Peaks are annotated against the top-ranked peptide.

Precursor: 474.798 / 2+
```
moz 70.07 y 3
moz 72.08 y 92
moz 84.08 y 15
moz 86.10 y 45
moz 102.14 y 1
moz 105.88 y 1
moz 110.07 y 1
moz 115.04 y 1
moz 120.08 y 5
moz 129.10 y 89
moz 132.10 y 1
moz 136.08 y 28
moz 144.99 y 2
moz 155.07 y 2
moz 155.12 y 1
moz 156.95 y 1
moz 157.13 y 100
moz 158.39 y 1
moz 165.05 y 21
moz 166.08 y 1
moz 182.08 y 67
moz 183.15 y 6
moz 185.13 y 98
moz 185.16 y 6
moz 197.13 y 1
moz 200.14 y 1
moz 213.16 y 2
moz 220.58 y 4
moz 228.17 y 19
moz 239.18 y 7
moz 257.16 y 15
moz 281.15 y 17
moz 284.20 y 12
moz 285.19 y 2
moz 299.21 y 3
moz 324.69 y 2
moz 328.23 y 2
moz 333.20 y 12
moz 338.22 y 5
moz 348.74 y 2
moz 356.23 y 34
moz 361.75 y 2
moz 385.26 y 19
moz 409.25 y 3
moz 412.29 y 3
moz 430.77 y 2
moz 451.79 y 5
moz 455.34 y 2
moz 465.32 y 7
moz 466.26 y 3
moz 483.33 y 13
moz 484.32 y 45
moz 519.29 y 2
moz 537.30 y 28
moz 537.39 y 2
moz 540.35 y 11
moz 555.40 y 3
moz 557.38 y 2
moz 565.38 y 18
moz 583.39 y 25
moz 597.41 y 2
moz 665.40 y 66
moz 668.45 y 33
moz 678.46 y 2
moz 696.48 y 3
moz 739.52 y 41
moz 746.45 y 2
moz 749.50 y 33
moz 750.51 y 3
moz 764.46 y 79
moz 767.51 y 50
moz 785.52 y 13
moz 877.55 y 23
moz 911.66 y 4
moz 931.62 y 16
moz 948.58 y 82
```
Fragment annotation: {"y1": 182.08, "y2": 281.15, "y3": 409.25, "y5": 537.30, "y6": 665.40, "y6^2": 333.20, "y7": 764.46, "y8": 877.55, "b2": 185.13, "b3": 284.20, "b4": 412.29, "b5": 483.33, "b6": 540.35, "b7": 668.45, "b8": 767.51, "y6-NH3^2": 324.69, "y8-NH3^2": 430.77, "b5-H2O": 465.32, "b8-H2O": 749.50, "a2": 157.13, "a5": 455.34, "a8": 739.52, "precursor": 948.58, "int(LV-CO)": 185.16, "int(KA)": 200.14, "int(LV)": 213.16, "int(VK)": 228.17, "int(KAG)": 257.16, "int(VKA)": 299.21, "int(VKAG)": 356.23, "int(KAGK)": 385.26, "V immonium": 72.08, "K-NH3 immonium": 84.08, "L/I immonium": 86.10, "Y immonium": 136.08}
Suggested sequence: ALVKAGKVY - near certain, 99%
Mods: none | Formula: C45H77N11O11 | Calculated mass: 947.5804 Da | Explained intensity: 77% | Bond coverage: 8 of 8 | Order taken from the database: none

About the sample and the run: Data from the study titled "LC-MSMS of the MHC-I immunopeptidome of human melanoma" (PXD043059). Species sampled: Homo sapiens. Sample conditions: extract: MHC class I immunoprecipitated peptides. The peptides went into the measurement without being digested by a protease. Instrument = orbitrap.